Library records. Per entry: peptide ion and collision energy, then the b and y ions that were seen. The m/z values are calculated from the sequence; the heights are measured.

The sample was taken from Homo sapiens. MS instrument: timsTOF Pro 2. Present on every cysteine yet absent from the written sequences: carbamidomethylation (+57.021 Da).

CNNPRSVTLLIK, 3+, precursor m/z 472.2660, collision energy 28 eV
260.197 (583) = y2,
275.081 (572) = b2,
373.281 (999) = y3,
465.217 (810) = b8^2,
486.365 (450) = y4,
513.837 (894) = y9^2,
570.859 (411) = y10^2,
627.880 (516) = y11^2,
929.426 (61) = b8,
1042.510 (744) = b9

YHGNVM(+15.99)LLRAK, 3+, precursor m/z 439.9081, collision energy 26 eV
286.135 (978) = b5^2,
301.130 (703) = b2,
374.251 (528) = y3,
423.765 (542) = y7^2,
472.194 (408) = b4,
487.335 (732) = y4,
509.297 (816) = y9^2,
550.787 (591) = b9^2,
571.262 (359) = b5,
577.827 (809) = y10^2,
586.306 (999) = b10^2,
600.419 (992) = y5,
718.298 (654) = b6,
747.455 (274) = y6,
846.523 (387) = y7,
960.566 (401) = y8

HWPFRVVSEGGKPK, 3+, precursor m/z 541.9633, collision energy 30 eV
215.145 (500) = y4^2,
244.166 (503) = y2,
324.146 (619) = b2,
372.261 (41) = y3,
421.198 (184) = b3,
429.282 (218) = y4,
461.756 (544) = b7^2,
486.303 (300) = y5,
615.346 (248) = y6,
626.815 (346) = b11^2,
650.872 (999) = y12^2,
690.862 (575) = b12^2,
702.378 (237) = y7,
739.389 (312) = b13^2,
743.912 (954) = y13^2,
922.505 (45) = b7

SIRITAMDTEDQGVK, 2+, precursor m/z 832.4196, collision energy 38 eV
431.261 (746) = y4,
546.288 (999) = y5,
571.356 (564) = b5,
675.331 (448) = y6,
773.434 (357) = b7,
776.378 (655) = y7,
888.461 (324) = b8,
1233.578 (344) = b11,
1361.637 (136) = b12,
1418.658 (331) = b13

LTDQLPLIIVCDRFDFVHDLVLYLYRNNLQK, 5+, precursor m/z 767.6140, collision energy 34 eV
330.166 (696) = b3,
458.225 (999) = b4,
571.309 (379) = b5,
894.529 (496) = b8,
894.991 (172) = y14^2,
1023.540 (158) = b17^2,
1048.590 (599) = y8,
1106.682 (503) = b10,
1211.653 (282) = y9,
1324.737 (379) = y10

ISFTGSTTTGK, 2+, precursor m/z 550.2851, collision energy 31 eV
201.123 (274) = b2,
204.134 (136) = y2,
305.182 (243) = y3,
348.192 (54) = b3,
406.230 (255) = y4,
449.239 (262) = b4,
507.277 (194) = y5,
593.293 (187) = b6,
594.309 (194) = y6,
651.331 (478) = y7,
752.378 (435) = y8,
795.388 (45) = b8,
899.447 (645) = y9,
986.479 (999) = y10

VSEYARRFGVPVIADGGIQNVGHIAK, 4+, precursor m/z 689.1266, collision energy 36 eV
312.695 (199) = y6^2,
331.234 (179) = y3,
433.746 (235) = y8^2,
468.293 (94) = y4,
505.264 (96) = b8^2,
518.799 (136) = y10^2,
525.314 (666) = y5,
547.309 (240) = y11^2,
583.309 (409) = b10^2,
604.823 (190) = y12^2,
624.383 (362) = y6,
631.836 (155) = b11^2,
640.341 (187) = y13^2,
681.370 (896) = b12^2,
706.352 (133) = b6,
737.912 (180) = b13^2,
738.426 (999) = y7,
746.418 (144) = y15^2,
773.430 (350) = b14^2,
830.944 (278) = b15^2,
859.455 (158) = b16^2,
862.453 (130) = b7,
866.484 (613) = y8,
887.965 (864) = b17^2,
944.507 (968) = b18^2,
946.523 (146) = y19^2,
979.568 (35) = y9,
1008.537 (157) = b19^2,
1009.521 (165) = b8,
1036.590 (132) = y10,
1065.558 (132) = b20^2,
1066.543 (80) = b9,
1093.611 (50) = y11,
1115.092 (113) = b21^2,
1143.603 (160) = b22^2,
1208.638 (125) = y12,
1262.664 (93) = b11

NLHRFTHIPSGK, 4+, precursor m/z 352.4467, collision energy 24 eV
204.134 (593) = y2,
228.134 (758) = b2,
251.155 (641) = y5^2,
291.166 (696) = y3,
319.685 (999) = y6^2,
370.208 (668) = y7^2,
385.209 (882) = b6^2,
388.219 (737) = y4,
453.738 (737) = b7^2,
501.303 (579) = y5,
521.294 (475) = b4,
590.323 (289) = y10^2,
668.363 (386) = b5,
769.410 (882) = b6